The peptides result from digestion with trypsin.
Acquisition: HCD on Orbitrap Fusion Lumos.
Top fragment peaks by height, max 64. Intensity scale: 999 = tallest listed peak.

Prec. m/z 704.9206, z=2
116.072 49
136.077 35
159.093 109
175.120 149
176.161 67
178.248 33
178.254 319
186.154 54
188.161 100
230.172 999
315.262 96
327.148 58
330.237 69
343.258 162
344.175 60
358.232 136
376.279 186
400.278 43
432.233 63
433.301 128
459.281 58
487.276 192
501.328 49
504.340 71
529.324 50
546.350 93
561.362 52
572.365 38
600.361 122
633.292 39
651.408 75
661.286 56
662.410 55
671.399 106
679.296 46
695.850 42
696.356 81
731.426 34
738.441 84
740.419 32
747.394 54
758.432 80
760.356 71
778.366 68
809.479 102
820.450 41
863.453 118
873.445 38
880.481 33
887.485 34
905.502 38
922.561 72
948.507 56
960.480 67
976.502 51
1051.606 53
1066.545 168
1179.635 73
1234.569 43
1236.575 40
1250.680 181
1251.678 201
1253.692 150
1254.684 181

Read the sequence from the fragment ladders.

With a charge of 2+, the precursor at m/z 704.9206 amounts to 1407.827 Da as a neutral molecule.

y series, read from the C-terminus, beginning at water plus a proton (19.018):
y1 376.279: +357.261 = K(+229.16)
y2 504.340: +128.061 = Q
y3 651.408: +147.068 = F
y4 738.441: +87.033 = S
y5 809.479: +71.038 = A
y6 922.561: +113.082 = L/I
y7 1051.606: +129.045 = E
From the last y ion to the whole peptide (MH+): 357.23 = Q with the terminal +229.16

b series (read from the N-terminus; start 1.007, a proton):
b1 358.232: +357.225 = Q with the terminal +229.16
b2 487.276: +129.044 = E
b3 600.361: +113.085 = L/I
b4 671.399: +71.038 = A
b5 758.432: +87.033 = S
b6 905.502: +147.070 = F
Last b -> MH+ - H2O (whole peptide): 485.32 = a gap (could be K(+229.16) + Q, in either order)

Record: peptide [+229.1629]-QELASFQK[+229.1629], matched; mass 1407.813 Da, calculated. The ladders do not distinguish L from I.

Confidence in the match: very high, 99%
Assignments: y1 at 376.279; y2 at 504.340; y3 at 651.408; y4 at 738.441; y5 at 809.479; y6 at 922.561; y7 at 1051.606; b1 at 358.232; b2 at 487.276; b3 at 600.361; b4 at 671.399; b5 at 758.432; b6 at 905.502; b5-H2O at 740.419; b6-H2O at 887.485; a1 at 330.237; a2 at 459.281; a3 at 572.365; whole tag at 230.172